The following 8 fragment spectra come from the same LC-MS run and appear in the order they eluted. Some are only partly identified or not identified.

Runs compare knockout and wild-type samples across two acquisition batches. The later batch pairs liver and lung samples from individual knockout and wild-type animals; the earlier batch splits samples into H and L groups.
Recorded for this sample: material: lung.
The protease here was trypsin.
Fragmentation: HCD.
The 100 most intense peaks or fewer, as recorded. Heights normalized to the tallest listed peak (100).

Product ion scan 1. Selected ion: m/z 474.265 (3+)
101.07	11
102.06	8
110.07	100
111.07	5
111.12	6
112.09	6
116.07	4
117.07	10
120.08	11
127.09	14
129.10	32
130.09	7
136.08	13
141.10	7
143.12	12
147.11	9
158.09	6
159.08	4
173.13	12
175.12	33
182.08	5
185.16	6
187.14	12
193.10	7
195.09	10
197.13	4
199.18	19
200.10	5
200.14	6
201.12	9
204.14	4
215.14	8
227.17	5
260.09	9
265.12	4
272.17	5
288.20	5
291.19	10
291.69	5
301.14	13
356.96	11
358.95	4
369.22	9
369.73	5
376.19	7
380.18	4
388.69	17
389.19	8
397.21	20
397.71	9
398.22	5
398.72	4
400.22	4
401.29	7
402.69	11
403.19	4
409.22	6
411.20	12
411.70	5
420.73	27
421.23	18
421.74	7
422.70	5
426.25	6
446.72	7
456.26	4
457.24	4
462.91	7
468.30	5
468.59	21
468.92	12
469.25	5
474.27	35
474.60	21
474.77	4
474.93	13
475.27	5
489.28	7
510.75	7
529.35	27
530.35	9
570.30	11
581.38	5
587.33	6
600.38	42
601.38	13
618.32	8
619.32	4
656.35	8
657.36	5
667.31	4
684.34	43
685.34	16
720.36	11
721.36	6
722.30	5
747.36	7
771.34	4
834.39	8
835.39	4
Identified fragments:
m/z 175.12: y1
m/z 288.20: y2
m/z 401.29: y3
m/z 529.35: y4
m/z 600.38: y5
m/z 369.22: y6²⁺
m/z 426.25: y7²⁺
m/z 456.26: b3
m/z 570.30: b4
m/z 684.34: b5
m/z 411.20: b6²⁺
m/z 446.72: b7²⁺
m/z 510.75: b8²⁺
m/z 158.09: y1-NH3
m/z 667.31: b5-NH3
m/z 402.69: b6-NH3²⁺
m/z 656.35: a5
m/z 468.59: precursor-NH3³⁺
m/z 474.27: precursor³⁺
m/z 101.07: imm. Q
m/z 102.06: imm. E
m/z 110.07: imm. H
m/z 112.09: imm. R-NH3
m/z 111.07: imm. H isotope
m/z 369.73: y6²⁺ isotope
m/z 403.19: b6-NH3²⁺ isotope
m/z 411.70: b6²⁺ isotope
m/z 468.92: precursor-NH3³⁺ isotope
m/z 474.60: precursor³⁺ isotope
m/z 474.93: precursor³⁺ 2nd isotope
m/z 530.35: y4 isotope
m/z 601.38: y5 isotope
m/z 685.34: b5 isotope
Call: (cam)-RLENNHAQLLR
Probability correct: 55%
Lower-ranked matches: RLE(cam)NNHAQLLR, probability 5%
Precursor neutral mass: 1419.773 Da

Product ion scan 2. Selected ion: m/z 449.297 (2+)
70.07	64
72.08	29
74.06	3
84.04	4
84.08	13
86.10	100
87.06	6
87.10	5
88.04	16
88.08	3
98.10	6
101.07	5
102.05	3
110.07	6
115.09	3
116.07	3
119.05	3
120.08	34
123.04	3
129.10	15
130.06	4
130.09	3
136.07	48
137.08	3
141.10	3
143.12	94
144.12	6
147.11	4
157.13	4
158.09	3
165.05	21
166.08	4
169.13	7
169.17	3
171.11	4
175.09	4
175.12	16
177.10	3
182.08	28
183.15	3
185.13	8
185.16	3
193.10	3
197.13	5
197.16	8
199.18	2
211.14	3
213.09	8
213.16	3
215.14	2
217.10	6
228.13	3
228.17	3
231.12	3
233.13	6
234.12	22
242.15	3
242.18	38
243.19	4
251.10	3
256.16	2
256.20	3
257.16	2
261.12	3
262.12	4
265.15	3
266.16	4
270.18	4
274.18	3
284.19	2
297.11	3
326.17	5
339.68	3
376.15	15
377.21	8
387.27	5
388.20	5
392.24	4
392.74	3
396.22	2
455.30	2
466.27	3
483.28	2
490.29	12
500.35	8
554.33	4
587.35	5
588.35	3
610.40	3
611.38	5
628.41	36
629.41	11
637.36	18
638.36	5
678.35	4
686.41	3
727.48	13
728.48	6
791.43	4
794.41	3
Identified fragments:
m/z 175.12: y1
m/z 274.18: y2
m/z 387.27: y3
m/z 500.35: y4
m/z 628.41: y5
m/z 727.48: y6
m/z 171.11: b1
m/z 270.18: b2
m/z 158.09: y1-NH3
m/z 257.16: y2-NH3
m/z 611.38: y5-NH3
m/z 143.12: a1
m/z 242.18: a2
m/z 72.08: imm. V
m/z 84.04: imm. Q-NH3
m/z 86.10: imm. L/I
m/z 101.07: imm. Q
m/z 87.10: imm. L/I isotope
m/z 144.12: a1 isotope
m/z 243.19: a2 isotope
m/z 629.41: y5 isotope
m/z 728.48: y6 isotope
Call: (cam)-LVQLLVR
Probability correct: 70%
Precursor neutral mass: 896.579 Da

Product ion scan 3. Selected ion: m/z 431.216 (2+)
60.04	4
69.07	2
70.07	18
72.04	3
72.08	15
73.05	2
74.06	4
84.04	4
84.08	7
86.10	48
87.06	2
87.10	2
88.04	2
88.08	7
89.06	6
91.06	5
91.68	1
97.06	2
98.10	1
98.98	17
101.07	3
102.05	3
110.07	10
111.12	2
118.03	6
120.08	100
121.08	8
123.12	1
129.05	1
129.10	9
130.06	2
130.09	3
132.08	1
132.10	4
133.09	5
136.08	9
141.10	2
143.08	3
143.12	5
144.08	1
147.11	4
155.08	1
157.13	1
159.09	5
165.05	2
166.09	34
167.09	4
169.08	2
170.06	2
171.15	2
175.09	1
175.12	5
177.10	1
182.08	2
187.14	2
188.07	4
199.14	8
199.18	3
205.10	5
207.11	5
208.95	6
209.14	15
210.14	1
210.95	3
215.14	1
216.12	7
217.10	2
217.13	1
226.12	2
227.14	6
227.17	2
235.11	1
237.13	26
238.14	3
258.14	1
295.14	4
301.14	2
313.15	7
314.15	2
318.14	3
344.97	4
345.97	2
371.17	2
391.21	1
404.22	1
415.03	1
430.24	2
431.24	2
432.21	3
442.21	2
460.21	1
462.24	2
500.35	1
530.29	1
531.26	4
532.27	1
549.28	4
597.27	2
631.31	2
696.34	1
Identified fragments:
m/z 166.09: y1
m/z 313.15: y2
m/z 237.13: b2
m/z 391.21: b4
m/z 462.24: b5
m/z 549.28: b6
m/z 696.34: b7
m/z 531.26: b6-H2O
m/z 209.14: a2
m/z 155.08: internal-PG
m/z 207.11: internal-SF-CO
m/z 217.10: internal-SF-H2O
m/z 226.12: internal-PGA
m/z 235.11: internal-SF
m/z 460.21: internal-PGASF
m/z 60.04: imm. S
m/z 70.07: imm. P
m/z 72.08: imm. V
m/z 110.07: imm. H
m/z 120.08: imm. F
m/z 121.08: imm. F isotope
m/z 167.09: y1 isotope
m/z 210.14: a2 isotope
m/z 238.14: b2 isotope
m/z 314.15: y2 isotope
m/z 532.27: b6-H2O isotope
Call: HVPGASFF
Probability correct: 95%
PTMs: none | Formula: C42H56N10O10 | Theoretical neutral mass: 860.4181 Da | Precursor neutral mass: 860.417 Da

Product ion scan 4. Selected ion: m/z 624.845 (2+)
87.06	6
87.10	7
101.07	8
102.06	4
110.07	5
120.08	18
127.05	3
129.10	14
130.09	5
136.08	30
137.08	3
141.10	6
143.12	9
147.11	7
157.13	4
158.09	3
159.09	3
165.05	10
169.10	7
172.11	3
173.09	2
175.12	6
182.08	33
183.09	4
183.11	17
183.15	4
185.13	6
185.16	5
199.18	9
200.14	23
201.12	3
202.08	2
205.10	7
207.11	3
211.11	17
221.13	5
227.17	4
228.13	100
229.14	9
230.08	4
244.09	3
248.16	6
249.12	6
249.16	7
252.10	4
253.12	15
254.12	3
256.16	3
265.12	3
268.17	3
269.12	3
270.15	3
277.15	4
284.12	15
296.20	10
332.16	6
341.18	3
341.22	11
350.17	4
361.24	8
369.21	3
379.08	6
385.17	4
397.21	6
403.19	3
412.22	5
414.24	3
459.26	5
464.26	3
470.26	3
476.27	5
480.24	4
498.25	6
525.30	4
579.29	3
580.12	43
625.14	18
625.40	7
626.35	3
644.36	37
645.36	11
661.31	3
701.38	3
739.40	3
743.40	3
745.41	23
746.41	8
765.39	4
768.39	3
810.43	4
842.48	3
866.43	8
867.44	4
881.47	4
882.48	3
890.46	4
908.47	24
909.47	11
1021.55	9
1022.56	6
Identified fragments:
m/z 147.11: y1
m/z 248.16: y2
m/z 361.24: y3
m/z 476.27: y4
m/z 644.36: y6
m/z 745.41: y7
m/z 908.47: y8
m/z 1021.55: y9
m/z 228.13: b2
m/z 341.22: b3
m/z 129.10: y1-H2O
m/z 130.09: y1-NH3
m/z 890.46: y8-H2O
m/z 211.11: b2-NH3
m/z 200.14: a2
m/z 270.15: internal-TPA
m/z 284.12: internal-PAD
m/z 385.17: internal-TPAD
m/z 397.21: internal-PADL
m/z 498.25: internal-PADLT
m/z 87.06: imm. N
m/z 136.08: imm. Y
m/z 137.08: imm. Y isotope
m/z 229.14: b2 isotope
m/z 645.36: y6 isotope
m/z 746.41: y7 isotope
m/z 909.47: y8 isotope
m/z 1022.56: y9 isotope
Call: LNIYTPADLTK
Probability correct: 99%
PTMs: none | Formula: C57H93N13O18 | Theoretical neutral mass: 1247.6762 Da | Precursor neutral mass: 1247.675 Da

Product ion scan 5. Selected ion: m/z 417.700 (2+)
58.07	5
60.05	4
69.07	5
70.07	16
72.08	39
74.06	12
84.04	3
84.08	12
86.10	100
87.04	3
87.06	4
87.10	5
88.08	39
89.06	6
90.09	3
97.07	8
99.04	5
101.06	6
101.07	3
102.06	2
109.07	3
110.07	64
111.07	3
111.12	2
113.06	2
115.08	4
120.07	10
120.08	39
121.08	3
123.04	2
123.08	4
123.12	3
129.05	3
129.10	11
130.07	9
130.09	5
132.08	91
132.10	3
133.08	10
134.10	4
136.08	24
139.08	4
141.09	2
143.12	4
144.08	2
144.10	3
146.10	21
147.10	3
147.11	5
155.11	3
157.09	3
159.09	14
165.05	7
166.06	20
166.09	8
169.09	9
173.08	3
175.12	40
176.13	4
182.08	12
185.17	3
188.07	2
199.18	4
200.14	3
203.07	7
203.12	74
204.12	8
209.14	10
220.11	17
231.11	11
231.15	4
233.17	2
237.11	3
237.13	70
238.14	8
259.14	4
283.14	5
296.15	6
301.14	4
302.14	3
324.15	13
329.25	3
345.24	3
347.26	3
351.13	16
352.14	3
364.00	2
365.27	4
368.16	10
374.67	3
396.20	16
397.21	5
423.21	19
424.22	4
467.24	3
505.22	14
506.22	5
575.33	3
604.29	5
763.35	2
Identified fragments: no ion series assigned
Call: no confident match
Precursor neutral mass: 833.385 Da

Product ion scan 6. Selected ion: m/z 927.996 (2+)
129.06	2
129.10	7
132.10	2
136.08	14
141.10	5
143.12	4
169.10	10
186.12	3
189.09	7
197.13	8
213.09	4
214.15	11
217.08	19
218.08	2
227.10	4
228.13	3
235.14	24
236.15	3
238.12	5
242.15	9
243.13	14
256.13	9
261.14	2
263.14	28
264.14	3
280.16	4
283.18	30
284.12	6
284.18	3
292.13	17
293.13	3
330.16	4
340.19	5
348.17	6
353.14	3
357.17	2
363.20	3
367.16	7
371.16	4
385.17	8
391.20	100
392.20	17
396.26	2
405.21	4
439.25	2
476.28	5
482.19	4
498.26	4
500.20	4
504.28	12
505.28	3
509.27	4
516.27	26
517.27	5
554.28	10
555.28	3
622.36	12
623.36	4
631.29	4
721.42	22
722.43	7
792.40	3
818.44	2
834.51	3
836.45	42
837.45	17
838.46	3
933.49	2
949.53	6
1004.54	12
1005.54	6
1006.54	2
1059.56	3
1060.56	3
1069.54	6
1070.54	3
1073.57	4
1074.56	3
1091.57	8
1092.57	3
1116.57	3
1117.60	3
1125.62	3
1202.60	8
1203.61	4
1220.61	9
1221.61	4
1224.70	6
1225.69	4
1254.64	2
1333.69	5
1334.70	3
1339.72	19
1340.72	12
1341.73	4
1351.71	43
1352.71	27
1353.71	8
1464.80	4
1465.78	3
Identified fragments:
m/z 132.10: y1
m/z 261.14: y2
m/z 348.17: y3
m/z 516.27: y5
m/z 631.29: y6
m/z 1069.54: y10
m/z 1254.64: y12
m/z 1351.71: y13
m/z 1464.80: y14
m/z 263.14: b2
m/z 391.20: b3
m/z 504.28: b4
m/z 1125.62: b10
m/z 1224.70: b11
m/z 1339.72: b12
m/z 243.13: y2-H2O
m/z 330.16: y3-H2O
m/z 498.26: y5-H2O
m/z 1333.69: y13-H2O
m/z 235.14: a2
m/z 363.20: a3
m/z 476.28: a4
m/z 141.10: internal-PA-CO
m/z 169.10: internal-PA
m/z 186.12: internal-GK
m/z 189.09: internal-SE-CO
m/z 213.09: internal-DP
m/z 214.15: internal-QI-CO
m/z 217.08: internal-SE
m/z 227.10: internal-PE
m/z 238.12: internal-PAS-H2O
m/z 242.15: internal-QI
m/z 256.13: internal-PAS
m/z 283.18: internal-PGK
m/z 284.12: internal-DPA
m/z 292.13: internal-YQ
m/z 340.19: internal-PEI
m/z 371.16: internal-DPAS
m/z 385.17: internal-PASE
m/z 396.26: internal-IPGK
m/z 405.21: internal-YQI
m/z 439.25: internal-PEIV
m/z 509.27: internal-PGKPE
m/z 554.28: internal-PEIVD
m/z 622.36: internal-PGKPEI
m/z 136.08: imm. Y
m/z 218.08: internal-SE isotope
m/z 236.15: a2 isotope
m/z 264.14: b2 isotope
m/z 284.18: internal-PGK isotope
m/z 293.13: internal-YQ isotope
m/z 392.20: b3 isotope
m/z 505.28: b4 isotope
m/z 517.27: y5 isotope
m/z 555.28: internal-PEIVD isotope
m/z 623.36: internal-PGKPEI isotope
m/z 1070.54: y10 isotope
m/z 1334.70: y13-H2O isotope
m/z 1340.72: b12 isotope
m/z 1341.73: b12 2nd isotope
m/z 1352.71: y13 isotope
m/z 1353.71: y13 2nd isotope
Call: VYQIPGKPEIVDPASEL
Probability correct: 99%
PTMs: none | Formula: C85H135N19O27 | Theoretical neutral mass: 1853.9775 Da | Precursor neutral mass: 1853.977 Da

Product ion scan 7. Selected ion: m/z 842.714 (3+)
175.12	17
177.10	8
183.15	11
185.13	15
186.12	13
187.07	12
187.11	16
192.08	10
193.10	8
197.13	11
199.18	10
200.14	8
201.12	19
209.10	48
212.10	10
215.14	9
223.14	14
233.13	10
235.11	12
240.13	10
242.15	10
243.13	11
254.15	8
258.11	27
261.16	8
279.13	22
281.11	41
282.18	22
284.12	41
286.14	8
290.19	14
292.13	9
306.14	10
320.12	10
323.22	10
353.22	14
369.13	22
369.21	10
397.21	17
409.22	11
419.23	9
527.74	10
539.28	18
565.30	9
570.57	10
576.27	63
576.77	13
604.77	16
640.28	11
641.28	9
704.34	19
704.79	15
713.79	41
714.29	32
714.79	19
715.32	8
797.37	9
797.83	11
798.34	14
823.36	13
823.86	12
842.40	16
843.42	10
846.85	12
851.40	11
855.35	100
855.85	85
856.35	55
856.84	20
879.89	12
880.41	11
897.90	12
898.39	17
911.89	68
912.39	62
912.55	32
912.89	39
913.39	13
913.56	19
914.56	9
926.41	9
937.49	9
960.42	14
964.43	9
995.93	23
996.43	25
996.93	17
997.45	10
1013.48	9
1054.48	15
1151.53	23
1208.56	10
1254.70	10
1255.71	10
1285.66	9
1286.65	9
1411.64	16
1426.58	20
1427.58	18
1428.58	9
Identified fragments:
m/z 281.11: y2
m/z 209.10: b2
m/z 369.13: b3
m/z 797.37: b7
m/z 926.41: b8
m/z 640.28: b11²⁺
m/z 1426.58: b12
m/z 713.79: b12²⁺
m/z 797.83: b14²⁺
m/z 855.35: b15²⁺
m/z 911.89: b16²⁺
m/z 960.42: b17²⁺
m/z 995.93: b18²⁺
m/z 704.79: b12-H2O²⁺
m/z 258.11: internal-AAD
m/z 282.18: internal-LPA
m/z 284.12: internal-PAD
m/z 353.22: internal-PAIA
m/z 397.21: internal-PADL
m/z 539.28: internal-PAIAAD
m/z 565.30: internal-PADLPA
m/z 855.85: b15²⁺ isotope
m/z 856.35: b15²⁺ 2nd isotope
m/z 856.84: b15²⁺ 3rd isotope
m/z 912.39: b16²⁺ isotope
m/z 912.89: b16²⁺ 2nd isotope
m/z 913.39: b16²⁺ 3rd isotope
m/z 996.43: b18²⁺ isotope
m/z 996.93: b18²⁺ 2nd isotope
m/z 1427.58: b12 isotope
m/z 1428.58: b12 2nd isotope
Call: AHC(cam)LSEVEHDTM(ox)PADLPAIAADF
Probability correct: 99%
PTMs: carbamidomethylation on C3 and oxidation on M12 | Formula: C108H164N28O38S2 | Theoretical neutral mass: 2525.1203 Da | Precursor neutral mass: 2525.120 Da

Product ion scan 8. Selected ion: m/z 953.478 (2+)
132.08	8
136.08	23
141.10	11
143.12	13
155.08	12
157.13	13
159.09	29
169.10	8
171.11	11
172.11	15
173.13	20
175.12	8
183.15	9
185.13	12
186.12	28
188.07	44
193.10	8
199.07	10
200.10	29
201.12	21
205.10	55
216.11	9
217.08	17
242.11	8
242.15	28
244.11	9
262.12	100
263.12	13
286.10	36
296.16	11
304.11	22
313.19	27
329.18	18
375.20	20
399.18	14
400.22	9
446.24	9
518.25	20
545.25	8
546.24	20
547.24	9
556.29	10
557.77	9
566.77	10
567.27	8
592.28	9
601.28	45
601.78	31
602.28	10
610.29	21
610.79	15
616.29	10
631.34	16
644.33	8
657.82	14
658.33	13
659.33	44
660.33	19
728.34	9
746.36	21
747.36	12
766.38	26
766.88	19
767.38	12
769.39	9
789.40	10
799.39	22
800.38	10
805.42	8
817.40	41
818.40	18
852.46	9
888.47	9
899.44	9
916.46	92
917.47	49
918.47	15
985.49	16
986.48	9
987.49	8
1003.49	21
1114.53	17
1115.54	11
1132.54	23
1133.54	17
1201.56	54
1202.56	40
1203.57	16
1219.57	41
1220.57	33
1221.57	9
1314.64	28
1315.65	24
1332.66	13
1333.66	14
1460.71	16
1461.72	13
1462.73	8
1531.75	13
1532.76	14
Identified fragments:
m/z 205.10: y1
m/z 262.12: y2
m/z 375.20: y3
m/z 446.24: y4
m/z 546.24: b4
m/z 659.33: b5
m/z 746.36: b6
m/z 817.40: b7
m/z 916.46: b8
m/z 1003.49: b9
m/z 1132.54: b10
m/z 566.77: b10²⁺
m/z 1219.57: b11
m/z 610.29: b11²⁺
m/z 1332.66: b12
m/z 1460.71: b13
m/z 1531.75: b14
m/z 766.38: b14²⁺
m/z 244.11: y2-H2O
m/z 728.34: b6-H2O
m/z 799.39: b7-H2O
m/z 899.44: b8-NH3
m/z 985.49: b9-H2O
m/z 1114.53: b10-H2O
m/z 557.77: b10-H2O²⁺
m/z 1201.56: b11-H2O
m/z 601.28: b11-H2O²⁺
m/z 1314.64: b12-H2O
m/z 657.82: b12-H2O²⁺
m/z 518.25: a4
m/z 631.34: a5
m/z 789.40: a7
m/z 888.47: a8
m/z 143.12: internal-AV-CO
m/z 157.13: internal-AL-CO
m/z 171.11: internal-AV
m/z 172.11: internal-QA-CO
m/z 173.13: internal-LS-CO
m/z 185.13: internal-AL
m/z 199.07: internal-SE-H2O
m/z 200.10: internal-QA
m/z 201.12: internal-LS
m/z 217.08: internal-SE
m/z 242.15: internal-IQ
m/z 286.10: internal-SES-H2O
m/z 304.11: internal-SES
m/z 313.19: internal-IQA
m/z 329.18: internal-SIQ
m/z 400.22: internal-SIQA
m/z 159.09: imm. W
m/z 263.12: y2 isotope
m/z 547.24: b4 isotope
m/z 601.78: b11-H2O²⁺ isotope
m/z 602.28: b11-H2O²⁺ 2nd isotope
m/z 610.79: b11²⁺ isotope
m/z 658.33: b12-H2O²⁺ isotope
m/z 660.33: b5 isotope
m/z 747.36: b6 isotope
m/z 766.88: b14²⁺ isotope
m/z 767.38: b14²⁺ 2nd isotope
m/z 800.38: b7-H2O isotope
m/z 818.40: b7 isotope
m/z 917.47: b8 isotope
m/z 918.47: b8 2nd isotope
m/z 986.48: b9-H2O isotope
m/z 987.49: b9-H2O 2nd isotope
m/z 1115.54: b10-H2O isotope
m/z 1133.54: b10 isotope
m/z 1202.56: b11-H2O isotope
m/z 1203.57: b11-H2O 2nd isotope
m/z 1220.57: b11 isotope
m/z 1221.57: b11 2nd isotope
m/z 1315.65: b12-H2O isotope
m/z 1333.66: b12 isotope
m/z 1461.72: b13 isotope
m/z 1462.73: b13 2nd isotope
m/z 1532.76: b14 isotope
Call: FFNHLSAVSESIQALGW
Probability correct: 99%
PTMs: none | Formula: C89H128N22O25 | Theoretical neutral mass: 1904.9421 Da | Precursor neutral mass: 1904.941 Da